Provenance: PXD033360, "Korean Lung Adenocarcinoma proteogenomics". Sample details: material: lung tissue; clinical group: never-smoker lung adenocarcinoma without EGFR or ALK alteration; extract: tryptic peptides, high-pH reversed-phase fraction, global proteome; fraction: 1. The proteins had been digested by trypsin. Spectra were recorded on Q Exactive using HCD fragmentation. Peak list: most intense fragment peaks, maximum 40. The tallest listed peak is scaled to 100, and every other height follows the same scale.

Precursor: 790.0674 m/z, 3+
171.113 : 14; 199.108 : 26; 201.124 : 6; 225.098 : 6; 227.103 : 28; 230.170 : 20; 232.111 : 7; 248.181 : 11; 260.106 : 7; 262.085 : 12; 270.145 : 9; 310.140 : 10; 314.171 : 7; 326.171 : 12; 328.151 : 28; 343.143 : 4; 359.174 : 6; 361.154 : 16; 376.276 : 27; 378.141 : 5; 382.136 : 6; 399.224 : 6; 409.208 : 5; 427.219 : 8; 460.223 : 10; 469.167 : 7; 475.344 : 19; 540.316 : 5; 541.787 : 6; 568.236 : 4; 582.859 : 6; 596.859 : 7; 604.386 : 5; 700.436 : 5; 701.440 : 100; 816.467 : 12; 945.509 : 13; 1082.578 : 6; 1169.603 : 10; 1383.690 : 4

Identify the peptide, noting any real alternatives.
TPEVTC(+57.02)VVVDVSHEDPEVK(+229.16), probability 99%

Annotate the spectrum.
701.440: y4, 328.151: b3, 227.103: internal PE, 376.276: y1, 199.108: b2, 230.170: cleaved tag, 475.344: y2, 361.154: internal VTC(+57.02), 171.113: a2, 945.509: y6, 326.171: internal PEV, 816.467: y5, 262.085: internal TC(+57.02), 1169.603: y8, 460.223: internal VTC(+57.02)V, 310.140: b3-18, 427.219: b4, 260.106: internal C(+57.02)V, 314.171: internal VVD, 232.111: internal C(+57.02)V-28, 469.167: internal SHED, 201.124: internal VT, 399.224: a4, 359.174: internal C(+57.02)VV, 382.136: internal HED, 225.098: internal SH, 1082.578: y7, 541.787: y7^2, 409.208: b4-18, 604.386: y3, 343.143: internal VTC(+57.02)-18, 1383.690: y10

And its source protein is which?
Immunoglobulin gamma-1 heavy chain (P0DOX5), residues 258 to 276 (shared; other genes: 1).

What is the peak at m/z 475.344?
m/z 475.344 is identified as y2, representing the last 2 residues (VK), charge 1+.

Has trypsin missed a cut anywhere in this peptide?
None present.

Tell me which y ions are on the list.
y1, y2, y3, y4, y5, y6, y7, y8 and y10.